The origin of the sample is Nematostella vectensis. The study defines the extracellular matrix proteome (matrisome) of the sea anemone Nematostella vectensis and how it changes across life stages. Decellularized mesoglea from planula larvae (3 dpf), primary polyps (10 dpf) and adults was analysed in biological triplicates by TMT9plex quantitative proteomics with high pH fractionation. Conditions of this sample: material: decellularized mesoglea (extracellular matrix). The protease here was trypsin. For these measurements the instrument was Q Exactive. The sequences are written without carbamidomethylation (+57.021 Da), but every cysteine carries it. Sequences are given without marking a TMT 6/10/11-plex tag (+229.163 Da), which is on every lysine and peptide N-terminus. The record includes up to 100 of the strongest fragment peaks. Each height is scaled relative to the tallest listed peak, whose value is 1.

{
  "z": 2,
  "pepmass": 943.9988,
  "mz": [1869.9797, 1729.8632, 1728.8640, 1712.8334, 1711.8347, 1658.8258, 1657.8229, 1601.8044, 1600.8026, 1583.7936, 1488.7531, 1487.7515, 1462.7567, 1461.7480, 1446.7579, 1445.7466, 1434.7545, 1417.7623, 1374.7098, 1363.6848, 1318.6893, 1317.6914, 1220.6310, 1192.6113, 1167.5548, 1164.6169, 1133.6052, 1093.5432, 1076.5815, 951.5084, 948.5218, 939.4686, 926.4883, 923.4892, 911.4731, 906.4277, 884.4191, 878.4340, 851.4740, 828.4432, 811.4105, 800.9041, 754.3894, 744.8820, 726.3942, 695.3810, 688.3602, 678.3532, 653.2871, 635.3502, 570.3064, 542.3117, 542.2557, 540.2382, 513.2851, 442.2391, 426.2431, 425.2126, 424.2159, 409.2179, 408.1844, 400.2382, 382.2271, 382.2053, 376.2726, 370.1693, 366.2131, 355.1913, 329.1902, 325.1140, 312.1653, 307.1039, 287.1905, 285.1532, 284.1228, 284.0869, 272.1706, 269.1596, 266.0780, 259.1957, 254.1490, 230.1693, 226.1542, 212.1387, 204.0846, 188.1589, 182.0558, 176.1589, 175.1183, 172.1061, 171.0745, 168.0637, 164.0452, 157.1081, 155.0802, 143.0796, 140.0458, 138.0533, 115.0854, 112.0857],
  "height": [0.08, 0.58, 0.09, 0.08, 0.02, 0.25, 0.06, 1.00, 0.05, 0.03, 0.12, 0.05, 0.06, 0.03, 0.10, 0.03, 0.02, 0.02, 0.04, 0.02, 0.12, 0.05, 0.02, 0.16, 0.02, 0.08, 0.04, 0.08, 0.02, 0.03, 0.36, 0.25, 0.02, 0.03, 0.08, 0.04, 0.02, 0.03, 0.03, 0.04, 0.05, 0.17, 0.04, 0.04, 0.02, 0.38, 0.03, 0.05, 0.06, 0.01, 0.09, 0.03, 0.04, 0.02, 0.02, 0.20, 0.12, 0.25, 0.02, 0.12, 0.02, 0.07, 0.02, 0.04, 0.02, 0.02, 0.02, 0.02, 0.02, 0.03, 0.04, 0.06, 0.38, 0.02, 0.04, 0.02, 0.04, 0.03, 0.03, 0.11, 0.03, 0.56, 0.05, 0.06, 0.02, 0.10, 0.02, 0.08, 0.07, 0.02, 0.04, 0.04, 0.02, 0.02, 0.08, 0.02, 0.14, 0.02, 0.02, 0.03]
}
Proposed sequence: GP[+15.9949]P[+15.9949]GPSGQPGVPGVP[+15.9949]GPR
Chance of being right: 0.70
Runners-up: GP[+15.9949]P[+15.9949]GPSGQPGVP[+15.9949]GVPGPR (0.20)
The site of the modification is ambiguous.
Protein match: Uncharacterized protein (NEMVEDRAFT_v1g205488, A7S1U6)
Measured neutral mass: 1885.983 Da
Fragment assignments under the best match:
112.0857,R-NH3 immonium
157.1081,y1-H2O
175.1183,y1
230.1693,whole tag
254.1490,int(PGV)
259.1957,a1
272.1706,y2
284.1228,int(P[+15.9949]P[+15.9949]G)
287.1905,b1
312.1653,y3-NH3
329.1902,y3
370.1693,int(PSGQ)
382.2053,int(QPGV)
382.2271,b2-H2O
400.2382,b2
424.2159,int(PGVP[+15.9949]G)
425.2126,y4-NH3
426.2431,y9++
442.2391,y4
513.2851,b3
540.2382,int(P[+15.9949]GPSGQ)
542.3117,a4
570.3064,b4
678.3532,y7-NH3
695.3810,y7
726.3942,a6
754.3894,b6
800.9041,y17++
811.4105,b7
851.4740,y9
911.4731,a8
939.4686,b8
948.5218,y10
1076.5815,y11
1093.5432,b10
1133.6052,y12
1164.6169,a11
1192.6113,b11
1220.6310,y13
1317.6914,y14
1374.7098,y15
1417.7623,a14
1445.7466,b14
1487.7515,y16
1600.8026,y17